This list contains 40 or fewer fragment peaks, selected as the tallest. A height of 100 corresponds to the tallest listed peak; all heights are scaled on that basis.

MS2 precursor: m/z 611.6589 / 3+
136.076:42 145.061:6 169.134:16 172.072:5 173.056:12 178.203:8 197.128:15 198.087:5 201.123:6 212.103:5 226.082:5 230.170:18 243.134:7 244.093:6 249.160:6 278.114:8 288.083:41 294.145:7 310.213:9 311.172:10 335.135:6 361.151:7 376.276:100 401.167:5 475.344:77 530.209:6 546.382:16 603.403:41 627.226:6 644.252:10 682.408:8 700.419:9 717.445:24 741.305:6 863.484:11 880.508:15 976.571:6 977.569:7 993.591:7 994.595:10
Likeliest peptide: DGDLENPVLYNGAVK[+229.1629] [0.99]
Mods: a TMT 6/10/11-plex tag on K15; Elemental formula: C78[13C]4H130N19[15N]O27; Precursor error: +1.6 ppm; Share of listed intensity explained: 91%; Taxon: Mus musculus; Observed mass: 1831.955 Da
Annotation:
imm Y 136.076
a(2) 145.061
internal PV-CO 169.134
internal NG 172.072
b(2) 173.056
internal PV 197.128
internal NP 212.103
internal EN-H2O 226.082
tag ion 230.170
internal LE 243.134
internal EN 244.093
internal YN 278.114
b(3) 288.083
internal PVL 310.213
internal NPV 311.172
internal YNG 335.135
y(1) 376.276
b(4) 401.167
y(2) 475.344
b(5) 530.209
y(3) 546.382
y(4) 603.403
b(6)-NH3 627.226
b(6) 644.252
y(5)-NH3 700.419
y(5) 717.445
b(7) 741.305
y(6)-NH3 863.484
y(6) 880.508
y(7)-NH3 976.571
y(7)-NH3 isotope 977.569
y(7) 993.591

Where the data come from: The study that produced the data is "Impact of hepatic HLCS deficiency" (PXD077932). Sample from Mus musculus. Sample details: run type: fraction series; material: liver; genotype: Hlcs floxed; time: 24 h fasted; tmt mix: eGFP-injected control and iCre-injected Hlcs liver knockout; fraction: 22. The digestion used trypsin. Measured on Orbitrap Fusion Lumos (HCD).